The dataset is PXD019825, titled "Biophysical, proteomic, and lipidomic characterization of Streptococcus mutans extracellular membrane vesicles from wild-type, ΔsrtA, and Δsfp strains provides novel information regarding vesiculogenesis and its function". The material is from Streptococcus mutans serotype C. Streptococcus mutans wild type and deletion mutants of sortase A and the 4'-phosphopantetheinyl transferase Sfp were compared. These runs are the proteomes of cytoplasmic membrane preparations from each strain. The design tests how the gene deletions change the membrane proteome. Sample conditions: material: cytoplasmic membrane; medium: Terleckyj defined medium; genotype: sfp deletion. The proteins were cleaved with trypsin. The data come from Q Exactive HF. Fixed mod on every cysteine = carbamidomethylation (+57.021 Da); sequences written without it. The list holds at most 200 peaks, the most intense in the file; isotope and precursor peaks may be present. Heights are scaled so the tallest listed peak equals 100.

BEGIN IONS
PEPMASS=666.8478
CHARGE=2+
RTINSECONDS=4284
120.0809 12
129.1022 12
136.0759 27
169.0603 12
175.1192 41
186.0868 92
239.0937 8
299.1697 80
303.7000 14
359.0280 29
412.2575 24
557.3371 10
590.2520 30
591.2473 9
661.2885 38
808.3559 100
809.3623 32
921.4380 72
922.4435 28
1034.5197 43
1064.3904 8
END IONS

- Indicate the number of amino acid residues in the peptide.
  The peptide is 12 residues long.

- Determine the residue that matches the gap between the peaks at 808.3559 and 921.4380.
  Gap of 113.0821 observed, consistent with residue mass 113.0841 for leucine or isoleucine (L/I).

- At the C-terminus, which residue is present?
  Arginine (R).

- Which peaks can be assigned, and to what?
  y1 = 175.1192; y5 = 590.2520; y6 = 661.2885; y7 = 808.3559; y8 = 921.4380; y9 = 1034.5197; b2 = 186.0868; b3 = 299.1697; b4 = 412.2575; b2-17 = 169.0603; imm(F) = 120.0809; y7 iso1 = 809.3623; y8 iso1 = 922.4435

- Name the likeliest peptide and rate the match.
  ANILIFAGENDR
Match confidence: 0.99

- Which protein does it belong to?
  Dienelactone hydrolase family protein (IGS65_000375, A0AAX1K3P4), residues 255 to 266.